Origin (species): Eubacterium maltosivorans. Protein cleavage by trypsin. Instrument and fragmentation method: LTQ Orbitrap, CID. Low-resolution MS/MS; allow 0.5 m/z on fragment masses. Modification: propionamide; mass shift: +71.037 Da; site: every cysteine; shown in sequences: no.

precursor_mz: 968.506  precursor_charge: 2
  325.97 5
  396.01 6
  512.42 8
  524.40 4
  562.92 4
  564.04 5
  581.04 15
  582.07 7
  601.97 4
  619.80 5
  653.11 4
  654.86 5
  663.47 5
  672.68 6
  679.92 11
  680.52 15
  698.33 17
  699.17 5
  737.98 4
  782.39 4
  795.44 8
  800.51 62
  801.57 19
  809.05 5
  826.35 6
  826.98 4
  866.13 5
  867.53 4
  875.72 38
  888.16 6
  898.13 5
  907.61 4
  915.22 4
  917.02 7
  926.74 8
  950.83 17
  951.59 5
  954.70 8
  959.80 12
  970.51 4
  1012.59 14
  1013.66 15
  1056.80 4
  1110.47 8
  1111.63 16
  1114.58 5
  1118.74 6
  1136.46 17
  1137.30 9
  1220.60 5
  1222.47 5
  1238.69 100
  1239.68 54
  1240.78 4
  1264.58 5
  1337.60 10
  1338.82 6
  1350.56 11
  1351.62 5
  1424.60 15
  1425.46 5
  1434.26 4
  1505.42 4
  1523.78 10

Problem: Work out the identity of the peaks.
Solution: {"b5": 512.42, "b6-H2O": 581.04, "b6-H2O isotope": 582.07, "y11++": 619.80, "b7-H2O": 680.52, "b7": 698.33, "b7 isotope": 699.17, "y7-H2O": 782.39, "b8": 795.44, "y7": 800.51, "y7 isotope": 801.57, "y15++": 826.98, "y16++": 875.72, "parent-H2O++": 959.80, "y9": 1012.59, "b11": 1136.46, "b11 isotope": 1137.30, "y11-H2O": 1220.60, "y11": 1238.69, "y11 isotope": 1239.68, "y12": 1337.60, "y13": 1424.60, "y13 isotope": 1425.46, "y14": 1523.78}

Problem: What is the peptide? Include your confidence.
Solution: VSPEVSVPEPDPAETVRK
Chance of being right: 99%
Alternatives: none found